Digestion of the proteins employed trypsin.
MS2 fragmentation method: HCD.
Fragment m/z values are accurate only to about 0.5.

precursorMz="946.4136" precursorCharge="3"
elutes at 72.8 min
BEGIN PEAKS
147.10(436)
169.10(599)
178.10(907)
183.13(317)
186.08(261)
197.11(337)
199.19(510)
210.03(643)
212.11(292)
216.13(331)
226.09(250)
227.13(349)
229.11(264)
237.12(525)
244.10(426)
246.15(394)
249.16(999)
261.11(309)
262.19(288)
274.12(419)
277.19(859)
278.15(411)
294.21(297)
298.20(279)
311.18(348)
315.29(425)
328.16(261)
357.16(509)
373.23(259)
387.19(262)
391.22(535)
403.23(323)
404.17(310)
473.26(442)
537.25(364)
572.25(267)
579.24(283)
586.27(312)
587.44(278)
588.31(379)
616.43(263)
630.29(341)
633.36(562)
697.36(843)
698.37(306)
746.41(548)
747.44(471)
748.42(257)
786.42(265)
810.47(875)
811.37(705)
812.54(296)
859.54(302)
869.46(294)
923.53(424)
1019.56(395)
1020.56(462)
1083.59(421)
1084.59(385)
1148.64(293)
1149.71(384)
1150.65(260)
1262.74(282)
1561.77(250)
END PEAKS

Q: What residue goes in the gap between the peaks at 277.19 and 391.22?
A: gap=114.03; residue=asparagine (N); residue mass=114.04

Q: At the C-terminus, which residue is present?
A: K (lysine).

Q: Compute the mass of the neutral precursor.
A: Mass (neutral) 2836.219 Da, computed as (m/z − 1.00728) × 3.

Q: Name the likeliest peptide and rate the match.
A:
- IYNPVC(+57.02)GTDGVTYANEC(+57.02)LLC(+57.02)M(+15.99)ENK	very high, 99%

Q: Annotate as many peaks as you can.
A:
249.16: a(2)
810.47: y(6)
277.19: b(2)
697.36: y(5)
391.22: b(3)
1020.56: b(9)
147.10: y(1)
923.53: y(7)
1083.59: y(8)
537.25: y(4)
261.11: y(2)
698.37: y(5) 13C
294.21: b(5)++
1148.64: a(11)
786.42: b(7)-H2O
373.23: b(3)-H2O or y(3)-NH3

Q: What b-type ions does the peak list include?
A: b2, b3, b5 and b9.

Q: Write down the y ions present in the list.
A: y1, y2, y4, y5, y6, y7 and y8.